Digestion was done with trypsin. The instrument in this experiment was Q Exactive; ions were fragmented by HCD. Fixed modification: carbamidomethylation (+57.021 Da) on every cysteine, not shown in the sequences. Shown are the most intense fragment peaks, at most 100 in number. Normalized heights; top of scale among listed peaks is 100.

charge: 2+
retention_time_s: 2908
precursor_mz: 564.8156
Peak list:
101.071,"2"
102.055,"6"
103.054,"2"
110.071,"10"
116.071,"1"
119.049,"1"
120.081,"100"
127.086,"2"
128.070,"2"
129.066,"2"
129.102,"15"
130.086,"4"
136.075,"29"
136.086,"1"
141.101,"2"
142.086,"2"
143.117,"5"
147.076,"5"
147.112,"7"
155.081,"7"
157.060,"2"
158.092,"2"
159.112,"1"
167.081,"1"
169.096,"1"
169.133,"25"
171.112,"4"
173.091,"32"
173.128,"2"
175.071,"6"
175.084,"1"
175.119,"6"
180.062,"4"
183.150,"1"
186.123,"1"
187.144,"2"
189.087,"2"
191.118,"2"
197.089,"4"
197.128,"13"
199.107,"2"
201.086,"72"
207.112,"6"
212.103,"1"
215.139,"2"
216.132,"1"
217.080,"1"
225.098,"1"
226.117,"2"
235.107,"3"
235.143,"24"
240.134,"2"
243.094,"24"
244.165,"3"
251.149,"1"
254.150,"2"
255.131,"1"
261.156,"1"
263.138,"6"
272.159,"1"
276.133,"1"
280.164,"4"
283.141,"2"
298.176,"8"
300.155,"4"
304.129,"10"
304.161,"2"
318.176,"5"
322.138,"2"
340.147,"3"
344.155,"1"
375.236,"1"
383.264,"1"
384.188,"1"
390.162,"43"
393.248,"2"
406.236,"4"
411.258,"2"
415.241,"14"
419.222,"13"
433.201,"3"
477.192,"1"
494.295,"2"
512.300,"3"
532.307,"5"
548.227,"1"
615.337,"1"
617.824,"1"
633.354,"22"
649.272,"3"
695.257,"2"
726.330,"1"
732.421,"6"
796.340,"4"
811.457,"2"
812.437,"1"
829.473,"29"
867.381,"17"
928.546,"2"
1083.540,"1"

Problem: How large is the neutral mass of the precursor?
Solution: Evaluating 2 × (m/z − 1.00728) gives 1127.617 Da.

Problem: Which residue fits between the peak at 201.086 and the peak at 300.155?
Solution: The residue matching the gap of 99.069 is valine (V), residue mass 99.068.

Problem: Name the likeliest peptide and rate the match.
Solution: AEVPVTITGNK
Estimated probability: 99%

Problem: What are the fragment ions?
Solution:
  102.055 E immonium
  129.102 y1-H2O
  130.086 y1-NH3
  147.112 y1
  173.091 a2
  201.086 b2
  261.156 y2
  272.159 a3
  280.164 internal-PVT-H2O
  298.176 internal-PVT
  300.155 b3
  318.176 y3
  406.236 y8-H2O++
  411.258 internal-PVTI
  415.241 y8++
  419.222 y4
  532.307 y5
  615.337 y6-H2O
  633.354 y6
  732.421 y7
  811.457 b8
  829.473 y8
  928.546 y9

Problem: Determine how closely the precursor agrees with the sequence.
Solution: The deviation from the calculated m/z of 564.8166 is -1.8 ppm.

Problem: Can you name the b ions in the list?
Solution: b2, b3 and b8.

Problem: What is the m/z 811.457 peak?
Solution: That peak, m/z 811.457, is b8: the first 8 residues (AEVPVTIT), charge 1+.